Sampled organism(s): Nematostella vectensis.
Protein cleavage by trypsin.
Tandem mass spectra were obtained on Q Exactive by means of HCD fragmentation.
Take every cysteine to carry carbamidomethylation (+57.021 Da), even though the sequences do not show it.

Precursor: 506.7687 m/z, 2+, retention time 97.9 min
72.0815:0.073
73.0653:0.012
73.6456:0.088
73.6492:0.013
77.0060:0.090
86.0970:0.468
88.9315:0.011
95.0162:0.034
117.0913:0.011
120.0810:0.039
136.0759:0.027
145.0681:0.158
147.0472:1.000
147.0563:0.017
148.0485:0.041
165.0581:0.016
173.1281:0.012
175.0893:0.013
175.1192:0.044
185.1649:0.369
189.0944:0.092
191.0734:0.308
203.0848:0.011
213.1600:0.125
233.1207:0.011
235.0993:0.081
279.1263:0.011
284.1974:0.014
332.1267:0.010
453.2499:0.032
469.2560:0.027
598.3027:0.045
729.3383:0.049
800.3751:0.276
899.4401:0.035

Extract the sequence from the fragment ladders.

Precursor m/z 506.7687 at 2+ works out to 1011.523 Da neutral mass.

The y ladder begins at 19.018 (water plus a proton) and is read from the C-terminus:
y1 175.1192: +156.1014 = R
y3 469.2560: +294.1368 = a mass that would fit F + F
y4 598.3027: +129.0467 = E
y5 729.3383: +131.0356 = M
y6 800.3751: +71.0368 = A
y7 899.4401: +99.0650 = V
Between the last y ion and the whole peptide (MH+): 113.09 = L/I

b series, N-terminal residue first, counted from a proton (1.007):
b2 213.1600: +212.1527 = a gap that fits L/I + V (order open)
b3 284.1974: +71.0374 = A

Putting the steps together: LVAME[294.1368]R. This is not a full sequence. Any L could be I.

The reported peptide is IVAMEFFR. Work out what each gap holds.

Gap 294.1368 -> FF (294.137)
Its calculated mass is 1011.521 Da, and the precursor gives 1011.523.

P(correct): 0.99
Ions assigned:
175.1192: y(1)
469.2560: y(3)
598.3027: y(4)
729.3383: y(5)
800.3751: y(6)
899.4401: y(7)
213.1600: b(2)
284.1974: b(3)
185.1649: a(2)
175.0893: AM-CO internal
203.0848: AM internal
332.1267: AME internal
72.0815: immonium V
86.0970: immonium L/I
120.0810: immonium F